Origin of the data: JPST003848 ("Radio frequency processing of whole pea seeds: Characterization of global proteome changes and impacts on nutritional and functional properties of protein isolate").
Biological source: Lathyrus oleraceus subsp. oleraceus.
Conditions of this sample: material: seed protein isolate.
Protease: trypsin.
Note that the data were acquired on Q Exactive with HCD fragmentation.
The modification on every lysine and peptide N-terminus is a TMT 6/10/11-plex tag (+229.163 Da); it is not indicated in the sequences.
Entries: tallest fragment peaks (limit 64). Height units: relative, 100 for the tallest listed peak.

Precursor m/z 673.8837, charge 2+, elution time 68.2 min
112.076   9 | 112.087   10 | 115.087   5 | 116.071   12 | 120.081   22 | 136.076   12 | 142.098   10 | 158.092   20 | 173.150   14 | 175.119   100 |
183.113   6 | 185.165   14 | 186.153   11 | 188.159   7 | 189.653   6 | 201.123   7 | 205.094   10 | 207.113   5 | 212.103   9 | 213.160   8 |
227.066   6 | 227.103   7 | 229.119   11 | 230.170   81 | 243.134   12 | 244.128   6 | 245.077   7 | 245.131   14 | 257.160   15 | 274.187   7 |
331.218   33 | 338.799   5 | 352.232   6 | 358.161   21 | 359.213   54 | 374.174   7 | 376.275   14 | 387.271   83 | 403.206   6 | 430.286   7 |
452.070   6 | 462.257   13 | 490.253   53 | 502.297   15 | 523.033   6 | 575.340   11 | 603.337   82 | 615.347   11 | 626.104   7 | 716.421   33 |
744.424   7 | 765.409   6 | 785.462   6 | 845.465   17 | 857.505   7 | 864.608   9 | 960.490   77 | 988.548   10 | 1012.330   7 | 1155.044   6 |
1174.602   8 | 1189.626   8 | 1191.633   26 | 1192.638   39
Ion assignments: 112.087 (R-NH3 immonium) | 158.092 (y1-NH3) | 175.119 (y1) | 185.165 (int(LV-CO)) | 201.123 (int(DL-CO)) | 213.160 (int(LV)) | 227.066 (int(ED-H2O)) | 229.119 (int(DL)) | 230.170 (tag ion) | 243.134 (int(IE)) | 245.077 (int(ED)) | 245.131 (int(ML)) | 257.160 (y2-NH3) | 274.187 (y2) | 331.218 (a1) | 358.161 (int(IED)) | 359.213 (b1) | 387.271 (y3) | 462.257 (a2) | 490.253 (b2) | 502.297 (y4) | 575.340 (a3) | 603.337 (b3) | 716.421 (b4) | 744.424 (y6) | 845.465 (b5) | 857.505 (y7) | 960.490 (b6) | 988.548 (y8)
Top hit: EMLIEDLVR
Est. probability: 0.99
Alternatives: none
Molecular formula: C56[13C]4H104N13[15N]O18S
Calculated mass: 1345.7478 Da
Explained intensity: 71%
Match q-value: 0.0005
Measured neutral mass: 1345.753 Da
Stretches of unproven order: none